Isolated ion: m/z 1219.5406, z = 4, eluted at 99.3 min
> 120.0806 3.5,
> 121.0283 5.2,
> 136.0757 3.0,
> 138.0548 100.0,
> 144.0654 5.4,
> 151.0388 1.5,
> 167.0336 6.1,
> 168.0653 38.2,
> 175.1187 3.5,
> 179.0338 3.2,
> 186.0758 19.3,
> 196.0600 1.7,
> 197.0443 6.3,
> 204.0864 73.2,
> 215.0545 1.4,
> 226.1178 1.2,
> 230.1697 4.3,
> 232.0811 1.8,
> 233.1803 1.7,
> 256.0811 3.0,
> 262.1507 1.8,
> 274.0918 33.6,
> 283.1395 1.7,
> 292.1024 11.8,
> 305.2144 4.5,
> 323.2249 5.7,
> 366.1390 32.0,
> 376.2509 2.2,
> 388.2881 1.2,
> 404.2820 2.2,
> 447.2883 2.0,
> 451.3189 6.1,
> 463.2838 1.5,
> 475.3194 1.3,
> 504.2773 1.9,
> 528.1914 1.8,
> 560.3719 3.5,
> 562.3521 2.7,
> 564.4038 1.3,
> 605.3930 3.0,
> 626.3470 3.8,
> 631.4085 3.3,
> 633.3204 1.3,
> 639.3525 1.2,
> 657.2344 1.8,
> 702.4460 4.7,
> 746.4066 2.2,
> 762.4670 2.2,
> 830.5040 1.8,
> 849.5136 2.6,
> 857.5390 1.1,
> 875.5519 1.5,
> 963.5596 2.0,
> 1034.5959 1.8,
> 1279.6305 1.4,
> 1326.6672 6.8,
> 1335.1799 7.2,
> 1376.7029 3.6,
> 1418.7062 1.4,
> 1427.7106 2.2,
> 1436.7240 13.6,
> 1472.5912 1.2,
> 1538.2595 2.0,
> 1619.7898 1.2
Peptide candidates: {"(tmtpro)-AALAAFNAQNN(HexNAc4Hex5NeuAc2)GSNFQLEEISR selected as M+1": "90%"}
PTMs: a TMTpro tag on the N-terminus and an N-glycan of composition HexNAc4Hex5NeuAc2 on N11
Molecular formula: C193[13C]7H318N38[15N]2O99
Theoretical neutral mass: 4873.1254 Da
Share of listed intensity explained: 80%
Backbone bonds with an ion: 14 of 21
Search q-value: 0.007
Protein match: Alpha-2-HS-glycoprotein (AHSG, P02765)
Protein's organism: Homo sapiens
Stretches of unproven order: Q9-N11, G12-Q16, E19-I20
Peak labels:
175.1187,y1
262.1507,y2
504.2773,y4
633.3204,y5
746.4066,y6
1279.6305,y11
376.2509,b1
447.2883,b2
560.3719,b3
631.4085,b4
702.4460,b5
849.5136,b6
963.5596,b7
1034.5959,b8
138.0548,ox HexNAc fragment
144.0654,ox HexNAc fragment
168.0653,ox HexNAc-2H2O
186.0758,ox HexNAc-H2O
204.0864,ox HexNAc
274.0918,ox NeuAc-H2O
292.1024,ox NeuAc
366.1390,ox HexHexNAc
528.1914,ox Hex2HexNAc
657.2344,ox HexHexNAcNeuAc
1335.1799,Y0 2+
1436.7240,Y1 2+
1538.2595,Y2 2+
120.0806,immonium F
305.2144,intact tag

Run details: The sample material stems from Homo sapiens. The protease used was trypsin. These are HCD spectra acquired on Orbitrap Exploris 480.